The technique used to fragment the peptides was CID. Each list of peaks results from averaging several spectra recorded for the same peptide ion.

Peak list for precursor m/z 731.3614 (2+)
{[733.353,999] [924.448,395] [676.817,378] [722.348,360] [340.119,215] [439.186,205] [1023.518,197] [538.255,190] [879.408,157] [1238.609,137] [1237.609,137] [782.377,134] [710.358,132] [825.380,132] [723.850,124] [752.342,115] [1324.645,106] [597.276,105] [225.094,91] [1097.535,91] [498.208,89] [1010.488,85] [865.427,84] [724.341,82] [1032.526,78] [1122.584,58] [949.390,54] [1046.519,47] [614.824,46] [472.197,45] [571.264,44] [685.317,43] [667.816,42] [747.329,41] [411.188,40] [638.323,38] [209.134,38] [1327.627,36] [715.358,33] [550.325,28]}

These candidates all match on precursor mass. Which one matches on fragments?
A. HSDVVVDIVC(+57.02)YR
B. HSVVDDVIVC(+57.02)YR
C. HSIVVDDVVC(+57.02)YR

A

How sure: confident
Fragment matches: 225.094 is b2 | 340.119 is b3 | 411.188 is a4 | 439.186 is b4 | 498.208 is y3 | 538.255 is b5 | 597.276 is y4 | 710.358 is y5 | 722.348 is parent-H2O 2+ | 752.342 is b7 | 825.380 is y6 | 865.427 is b8 | 924.448 is y7 | 1023.518 is y8 | 1122.584 is y9 | 1237.609 is y10 | 1238.609 is y10 iso1 | 1324.645 is y11